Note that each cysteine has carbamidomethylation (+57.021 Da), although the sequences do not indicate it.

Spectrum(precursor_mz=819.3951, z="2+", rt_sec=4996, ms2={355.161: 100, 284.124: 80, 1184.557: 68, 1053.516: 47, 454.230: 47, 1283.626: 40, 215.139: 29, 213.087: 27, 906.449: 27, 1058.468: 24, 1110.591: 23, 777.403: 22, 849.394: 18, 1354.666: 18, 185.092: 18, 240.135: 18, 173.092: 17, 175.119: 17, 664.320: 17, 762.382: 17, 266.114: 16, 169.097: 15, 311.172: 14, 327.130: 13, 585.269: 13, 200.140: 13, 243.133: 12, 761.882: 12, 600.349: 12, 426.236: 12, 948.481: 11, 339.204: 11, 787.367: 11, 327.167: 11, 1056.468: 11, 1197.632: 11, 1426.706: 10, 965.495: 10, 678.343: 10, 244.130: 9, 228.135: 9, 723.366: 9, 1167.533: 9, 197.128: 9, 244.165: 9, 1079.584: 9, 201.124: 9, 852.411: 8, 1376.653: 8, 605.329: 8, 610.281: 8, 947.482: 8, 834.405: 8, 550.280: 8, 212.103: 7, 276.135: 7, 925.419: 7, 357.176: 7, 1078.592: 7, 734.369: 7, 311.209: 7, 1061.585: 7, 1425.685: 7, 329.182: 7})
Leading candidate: DPAAVMFEINSCRK (0.99)
PTMs: only the fixed ones; Formula: C69H112N20O22S2; Intensity explained: 66%; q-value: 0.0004; Precursor neutral mass: 1636.776 Da
Annotation:
m/z 169.097: int PA
m/z 185.092: a2
m/z 200.140: int IN-CO
m/z 213.087: b2
m/z 215.139: int EI-CO
m/z 228.135: int IN
m/z 240.135: int PAA
m/z 243.133: int EI
m/z 266.114: b3-H2O
m/z 284.124: b3
m/z 327.167: a4
m/z 339.204: int PAAV
m/z 355.161: b4
m/z 357.176: int EIN
m/z 426.236: a5
m/z 454.230: b5
m/z 550.280: y4
m/z 585.269: b6
m/z 664.320: y5
m/z 761.882: y13++
m/z 762.382: y13++ iso1
m/z 777.403: y6
m/z 906.449: y7
m/z 1053.516: y8
m/z 1167.533: y9-NH3
m/z 1184.557: y9
m/z 1283.626: y10
m/z 1354.666: y11

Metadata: Digested with trypsin. These spectra were measured on Q Exactive.